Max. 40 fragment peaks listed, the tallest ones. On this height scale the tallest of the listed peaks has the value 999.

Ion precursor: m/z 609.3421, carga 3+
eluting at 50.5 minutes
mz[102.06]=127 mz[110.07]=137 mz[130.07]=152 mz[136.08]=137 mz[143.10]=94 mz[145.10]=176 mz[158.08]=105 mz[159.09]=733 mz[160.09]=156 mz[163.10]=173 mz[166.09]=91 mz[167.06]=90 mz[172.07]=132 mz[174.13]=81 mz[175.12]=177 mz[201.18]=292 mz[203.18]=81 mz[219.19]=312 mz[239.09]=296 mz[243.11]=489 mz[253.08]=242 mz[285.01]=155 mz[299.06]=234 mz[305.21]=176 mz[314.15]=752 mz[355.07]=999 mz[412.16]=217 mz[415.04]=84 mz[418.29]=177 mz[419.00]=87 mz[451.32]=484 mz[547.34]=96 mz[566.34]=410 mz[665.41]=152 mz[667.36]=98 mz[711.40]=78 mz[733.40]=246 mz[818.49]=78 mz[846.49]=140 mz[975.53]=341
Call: [iTRAQ8plex]-IEEGLEWVDK[iTRAQ8plex] (confidence 99%)
Modified residues: an iTRAQ 8-plex tag on the N-terminus and an iTRAQ 8-plex tag on K10 | Matched intensity: 34% | Organism: Penaeus vannamei | Neutral mass: 1825.004 Da | Order not fixed by the main ion series: E3-G4
Interpreted peaks: immonium E (102.06), immonium W (159.09), intact tag (305.21), b1 (418.29), y1 (451.32), b2 (547.34), y2 (566.34), y3 (665.41), b4 (733.40), a5 (818.49), b5 (846.49), b6 (975.53)

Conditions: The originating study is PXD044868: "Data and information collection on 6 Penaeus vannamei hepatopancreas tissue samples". The sample is from Penaeus vannamei. The sample: material: hepatopancreas; treatment: white spot syndrome virus infection; time: 12 h post infection. Digestion of the proteins employed trypsin. Acquired on Q Exactive HF.